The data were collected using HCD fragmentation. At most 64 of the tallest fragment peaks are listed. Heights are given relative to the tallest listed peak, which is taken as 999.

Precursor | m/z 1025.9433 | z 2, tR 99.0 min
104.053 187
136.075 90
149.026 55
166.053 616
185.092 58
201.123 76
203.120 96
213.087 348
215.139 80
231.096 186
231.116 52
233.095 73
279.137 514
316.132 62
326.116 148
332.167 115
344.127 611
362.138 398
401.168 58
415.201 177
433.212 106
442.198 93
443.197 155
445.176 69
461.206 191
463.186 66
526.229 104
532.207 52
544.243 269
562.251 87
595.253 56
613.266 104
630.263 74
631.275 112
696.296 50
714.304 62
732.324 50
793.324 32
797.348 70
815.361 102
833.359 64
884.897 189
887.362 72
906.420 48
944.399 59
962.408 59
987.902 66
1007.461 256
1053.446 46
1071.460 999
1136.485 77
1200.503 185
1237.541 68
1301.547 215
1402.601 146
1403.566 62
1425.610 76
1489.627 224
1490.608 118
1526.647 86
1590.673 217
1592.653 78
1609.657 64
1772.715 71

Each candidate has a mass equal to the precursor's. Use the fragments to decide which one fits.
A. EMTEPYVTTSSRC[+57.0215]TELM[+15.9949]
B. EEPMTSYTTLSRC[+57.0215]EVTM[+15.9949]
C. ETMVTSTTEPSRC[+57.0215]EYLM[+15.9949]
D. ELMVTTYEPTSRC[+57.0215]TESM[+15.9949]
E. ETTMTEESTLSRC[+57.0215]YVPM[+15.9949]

(C)

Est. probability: 0.99
Peak identities:
y1: 166.053
y2: 279.137
y3: 442.198
y6: 887.362
y8: 1071.460
y9: 1200.503
y10: 1301.547
y11: 1402.601
y12: 1489.627
y13: 1590.673
b2: 231.096
b3: 362.138
b4: 461.206
b5: 562.251
b14: 1609.657
b15: 1772.715
y2-64: 215.139
y8-64: 1007.461
y8-18: 1053.446
b2-18: 213.087
b3-18: 344.127
b4-18: 443.197
b5-18: 544.243
b6-18: 631.275
b7-18: 732.324
b8-18: 833.359
b9-18: 962.408
b14-17: 1592.653
a4: 433.212
int PS: 185.092
int VT: 201.123
int MV-28: 203.120
int MV: 231.116
int TM: 233.095
int PSRC[+57.0215]E: 630.263
int PSRC[+57.0215]EY: 793.324
Imm-M: 104.053
Imm-Y: 136.075